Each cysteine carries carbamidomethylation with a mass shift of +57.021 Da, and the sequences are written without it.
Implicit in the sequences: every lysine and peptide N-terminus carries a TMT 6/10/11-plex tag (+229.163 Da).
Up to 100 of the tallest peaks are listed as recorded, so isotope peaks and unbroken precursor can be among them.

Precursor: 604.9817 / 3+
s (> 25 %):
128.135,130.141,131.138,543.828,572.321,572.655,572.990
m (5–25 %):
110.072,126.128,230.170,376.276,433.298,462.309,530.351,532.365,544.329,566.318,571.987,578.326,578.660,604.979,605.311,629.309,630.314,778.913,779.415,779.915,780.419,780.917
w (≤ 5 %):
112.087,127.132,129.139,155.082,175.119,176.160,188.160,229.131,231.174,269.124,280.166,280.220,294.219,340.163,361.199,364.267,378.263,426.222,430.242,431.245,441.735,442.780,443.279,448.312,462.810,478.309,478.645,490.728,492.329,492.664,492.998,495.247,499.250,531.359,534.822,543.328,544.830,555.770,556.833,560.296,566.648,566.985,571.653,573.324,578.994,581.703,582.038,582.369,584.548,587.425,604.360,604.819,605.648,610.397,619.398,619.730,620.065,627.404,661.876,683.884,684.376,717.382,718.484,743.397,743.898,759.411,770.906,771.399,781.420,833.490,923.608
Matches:
#1 SNES[Phospho]PRDSVVGK 0.98
Modifications: phosphorylation on S4; Theoretical neutral mass: 1811.9184 Da; Bond coverage: 6 of 11; Protein match: Hyccin 2 (Hycc2, Q8C729); Location: 395-406; Neutral mass: 1811.923 Da
Fragment annotation: 376.276 [y1] | 433.298 [y2] | 532.365 [y3] | 833.490 [y6] | 543.828 [y8 2+] | 560.296 [b3] | 490.728 [b6 2+] | 534.822 [y8-H2O 2+] | 629.309 [b4-H3PO4] | 441.735 [b6-H3PO4 2+] | 499.250 [b7-H3PO4 2+] | 572.321 [precursor-H3PO4 3+] | 604.979 [precursor 3+] | 112.087 [R-NH3 immonium] | 230.170 [cleaved tag] | 126.128 [reporter] | 127.132 [reporter] | 128.135 [reporter] | 129.139 [reporter] | 130.141 [reporter] | 131.138 [reporter] | 231.174 [cleaved tag 13C] | 544.329 [y8 2+ 13C] | 544.830 [y8 2+ 13C2] | 572.655 [precursor-H3PO4 3+ 13C] | 572.990 [precursor-H3PO4 3+ 13C2] | 573.324 [precursor-H3PO4 3+ 13C3] | 605.311 [precursor 3+ 13C] | 605.648 [precursor 3+ 13C2] | 630.314 [b4-H3PO4 13C]

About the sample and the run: Species: Mus musculus. The study maps protein phosphorylation in mouse liver at day 5 after partial hepatectomy, the termination phase of liver regeneration. It compares this with control liver. Samples were TMT-labelled and pooled, fractionated by high-pH reverse-phase chromatography, and phosphopeptides were enriched before LC-MS/MS. Enzyme: trypsin. The instrument in this experiment was Q Exactive Plus; ions were fragmented by HCD.